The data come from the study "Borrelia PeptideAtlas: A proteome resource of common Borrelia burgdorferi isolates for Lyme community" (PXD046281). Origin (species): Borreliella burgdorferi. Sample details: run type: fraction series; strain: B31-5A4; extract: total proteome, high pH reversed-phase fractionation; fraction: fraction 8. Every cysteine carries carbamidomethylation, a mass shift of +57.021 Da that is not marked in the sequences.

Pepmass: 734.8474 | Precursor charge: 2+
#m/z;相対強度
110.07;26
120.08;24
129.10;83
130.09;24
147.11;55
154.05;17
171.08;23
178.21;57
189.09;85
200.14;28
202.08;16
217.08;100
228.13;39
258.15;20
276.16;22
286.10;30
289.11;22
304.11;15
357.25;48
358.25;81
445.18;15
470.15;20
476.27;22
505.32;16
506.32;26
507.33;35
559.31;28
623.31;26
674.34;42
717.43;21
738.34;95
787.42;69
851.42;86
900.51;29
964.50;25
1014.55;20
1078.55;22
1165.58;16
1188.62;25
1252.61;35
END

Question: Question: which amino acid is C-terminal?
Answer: Lysine (K).

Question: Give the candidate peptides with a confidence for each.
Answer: SESSNLLDM[+15.9949]SIEK, 0.99

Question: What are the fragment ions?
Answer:
ion	m/z
y1-H2O	129.10
y1-NH3	130.09
y1	147.11
a2	189.09
int NL-CO	200.14
int SN	202.08
b2	217.08
int NL	228.13
y2-H2O	258.15
y2	276.16
b3-H2O	286.10
int SSN	289.11
b3	304.11
y4	476.27
y5-CH4SO	559.31
y5	623.31
y6-CH4SO	674.34
y6	738.34
y7-CH4SO	787.42
y7	851.42
y8-CH4SO	900.51
y8	964.50
y9-CH4SO	1014.55
y9	1078.55
y10	1165.58
y11-CH4SO	1188.62
y11	1252.61

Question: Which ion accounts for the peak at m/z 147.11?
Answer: Peak at m/z 147.11, assigned y1: the last residue (K), charge 1+.

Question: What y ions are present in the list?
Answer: y1, y2, y4, y5, y6, y7, y8, y9, y10 and y11.

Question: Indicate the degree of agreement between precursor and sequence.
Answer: The theoretical value, m/z 734.8454, yields a relative error of +2.7 ppm.

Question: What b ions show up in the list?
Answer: b2 and b3.